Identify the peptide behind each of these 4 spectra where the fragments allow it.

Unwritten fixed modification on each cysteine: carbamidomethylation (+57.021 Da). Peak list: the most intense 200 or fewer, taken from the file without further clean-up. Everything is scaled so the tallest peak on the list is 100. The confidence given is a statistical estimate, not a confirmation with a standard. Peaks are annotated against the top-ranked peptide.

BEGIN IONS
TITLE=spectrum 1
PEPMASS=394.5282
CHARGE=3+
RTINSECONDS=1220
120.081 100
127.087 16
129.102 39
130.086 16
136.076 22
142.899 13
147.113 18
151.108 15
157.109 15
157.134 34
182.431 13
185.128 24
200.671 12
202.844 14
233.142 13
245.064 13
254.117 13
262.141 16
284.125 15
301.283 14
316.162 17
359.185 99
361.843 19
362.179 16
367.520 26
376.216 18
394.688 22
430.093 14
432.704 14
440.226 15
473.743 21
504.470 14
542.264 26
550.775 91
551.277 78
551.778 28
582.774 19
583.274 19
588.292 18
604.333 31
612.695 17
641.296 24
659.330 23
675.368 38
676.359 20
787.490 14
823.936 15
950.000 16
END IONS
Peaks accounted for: nothing assigned
Peptide candidates: no confident match
Precursor neutral mass: 1180.563 Da

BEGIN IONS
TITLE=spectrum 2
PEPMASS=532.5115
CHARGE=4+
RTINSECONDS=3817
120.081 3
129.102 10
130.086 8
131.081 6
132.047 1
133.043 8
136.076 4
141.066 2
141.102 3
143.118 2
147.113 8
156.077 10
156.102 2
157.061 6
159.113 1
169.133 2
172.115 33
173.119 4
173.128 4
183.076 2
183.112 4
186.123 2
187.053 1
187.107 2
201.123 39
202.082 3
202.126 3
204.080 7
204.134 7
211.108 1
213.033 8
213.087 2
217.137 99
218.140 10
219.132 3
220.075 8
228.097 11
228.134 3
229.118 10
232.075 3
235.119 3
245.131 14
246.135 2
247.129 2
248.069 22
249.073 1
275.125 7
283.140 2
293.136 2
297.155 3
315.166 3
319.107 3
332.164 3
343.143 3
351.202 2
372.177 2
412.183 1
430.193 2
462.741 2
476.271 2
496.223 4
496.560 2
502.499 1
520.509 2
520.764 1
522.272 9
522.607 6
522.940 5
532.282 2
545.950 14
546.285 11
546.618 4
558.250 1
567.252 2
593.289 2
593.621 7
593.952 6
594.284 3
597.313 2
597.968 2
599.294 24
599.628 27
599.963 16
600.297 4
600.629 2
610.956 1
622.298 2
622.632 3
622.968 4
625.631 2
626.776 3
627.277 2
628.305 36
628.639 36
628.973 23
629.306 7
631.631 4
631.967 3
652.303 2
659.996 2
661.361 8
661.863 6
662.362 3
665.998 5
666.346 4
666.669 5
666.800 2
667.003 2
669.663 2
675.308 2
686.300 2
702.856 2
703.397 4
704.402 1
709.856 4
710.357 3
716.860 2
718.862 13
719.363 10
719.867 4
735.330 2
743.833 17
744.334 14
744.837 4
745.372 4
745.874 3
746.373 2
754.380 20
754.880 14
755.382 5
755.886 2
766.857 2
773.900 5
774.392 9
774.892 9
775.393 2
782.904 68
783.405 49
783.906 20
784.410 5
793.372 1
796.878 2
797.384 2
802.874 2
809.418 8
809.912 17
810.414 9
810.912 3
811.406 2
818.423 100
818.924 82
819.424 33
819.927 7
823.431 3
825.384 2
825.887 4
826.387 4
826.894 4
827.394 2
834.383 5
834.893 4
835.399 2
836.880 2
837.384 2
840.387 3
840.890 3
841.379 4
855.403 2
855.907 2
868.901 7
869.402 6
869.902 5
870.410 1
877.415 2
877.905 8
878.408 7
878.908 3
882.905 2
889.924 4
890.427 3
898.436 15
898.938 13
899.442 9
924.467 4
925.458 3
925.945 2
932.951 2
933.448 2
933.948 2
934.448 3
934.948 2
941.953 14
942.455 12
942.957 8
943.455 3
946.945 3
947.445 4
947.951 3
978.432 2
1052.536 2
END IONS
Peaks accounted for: nothing assigned
Peptide candidates: not identified
Precursor neutral mass: 2126.017 Da

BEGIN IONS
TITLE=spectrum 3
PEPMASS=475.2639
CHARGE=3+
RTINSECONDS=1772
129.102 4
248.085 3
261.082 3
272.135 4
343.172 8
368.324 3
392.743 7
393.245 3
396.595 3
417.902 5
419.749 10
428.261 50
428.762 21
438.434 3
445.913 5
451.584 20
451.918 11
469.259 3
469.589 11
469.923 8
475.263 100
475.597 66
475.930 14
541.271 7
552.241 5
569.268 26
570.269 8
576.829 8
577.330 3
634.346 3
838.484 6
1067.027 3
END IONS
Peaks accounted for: nothing assigned
Peptide candidates: unidentified
Precursor neutral mass: 1422.770 Da

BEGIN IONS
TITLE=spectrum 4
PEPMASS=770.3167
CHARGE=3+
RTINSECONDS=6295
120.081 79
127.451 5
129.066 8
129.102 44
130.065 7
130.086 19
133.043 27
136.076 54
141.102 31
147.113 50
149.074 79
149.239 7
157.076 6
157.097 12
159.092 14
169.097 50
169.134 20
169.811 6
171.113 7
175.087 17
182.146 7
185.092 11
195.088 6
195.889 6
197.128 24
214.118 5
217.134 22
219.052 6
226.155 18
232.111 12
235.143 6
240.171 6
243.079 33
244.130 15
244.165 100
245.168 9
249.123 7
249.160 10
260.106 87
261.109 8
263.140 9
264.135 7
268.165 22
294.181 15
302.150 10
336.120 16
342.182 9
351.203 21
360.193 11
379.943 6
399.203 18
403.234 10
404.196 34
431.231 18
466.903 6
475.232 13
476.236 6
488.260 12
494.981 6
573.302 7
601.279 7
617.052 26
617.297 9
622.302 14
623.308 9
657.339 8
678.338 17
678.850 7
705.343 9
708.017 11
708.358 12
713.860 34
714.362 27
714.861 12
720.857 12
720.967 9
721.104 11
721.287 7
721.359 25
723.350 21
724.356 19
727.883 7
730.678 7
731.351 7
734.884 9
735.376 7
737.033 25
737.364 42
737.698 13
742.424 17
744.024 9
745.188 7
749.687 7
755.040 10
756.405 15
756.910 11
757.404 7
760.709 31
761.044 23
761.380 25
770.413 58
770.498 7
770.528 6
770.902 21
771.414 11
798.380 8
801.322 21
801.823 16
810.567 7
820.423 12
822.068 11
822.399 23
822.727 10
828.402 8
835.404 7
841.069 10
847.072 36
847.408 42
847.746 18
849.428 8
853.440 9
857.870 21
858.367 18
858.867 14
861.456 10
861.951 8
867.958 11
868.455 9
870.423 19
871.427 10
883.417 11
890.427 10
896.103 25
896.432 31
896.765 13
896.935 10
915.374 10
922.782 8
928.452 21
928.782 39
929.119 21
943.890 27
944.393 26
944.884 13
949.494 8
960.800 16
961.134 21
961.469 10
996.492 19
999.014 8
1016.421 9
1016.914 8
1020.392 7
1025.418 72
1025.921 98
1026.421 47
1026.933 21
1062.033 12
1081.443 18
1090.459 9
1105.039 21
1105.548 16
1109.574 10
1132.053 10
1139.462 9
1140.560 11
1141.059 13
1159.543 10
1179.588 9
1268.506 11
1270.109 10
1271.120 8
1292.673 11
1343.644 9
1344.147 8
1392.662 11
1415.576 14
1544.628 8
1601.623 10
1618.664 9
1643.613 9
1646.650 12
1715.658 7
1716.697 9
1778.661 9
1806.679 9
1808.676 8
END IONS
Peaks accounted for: nothing assigned
Peptide candidates: no peptide assigned
Precursor neutral mass: 2307.928 Da

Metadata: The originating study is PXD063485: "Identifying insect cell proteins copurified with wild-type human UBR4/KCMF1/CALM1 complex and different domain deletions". Sampled organism(s): Trichoplusia ni. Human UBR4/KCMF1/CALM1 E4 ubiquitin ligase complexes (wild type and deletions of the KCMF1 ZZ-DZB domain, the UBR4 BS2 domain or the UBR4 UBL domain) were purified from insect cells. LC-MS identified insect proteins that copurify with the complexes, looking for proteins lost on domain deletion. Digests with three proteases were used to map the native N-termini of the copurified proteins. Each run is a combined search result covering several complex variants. Sample conditions: strain: High Five cells; material: purified recombinant human UBR4/KCMF1/CALM1 complex with copurified insect proteins; extract: HisTrap affinity and size-exclusion purification. Enzymatic digestion was performed using trypsin. The instrument in this experiment was Orbitrap Exploris 480; ions were fragmented by HCD.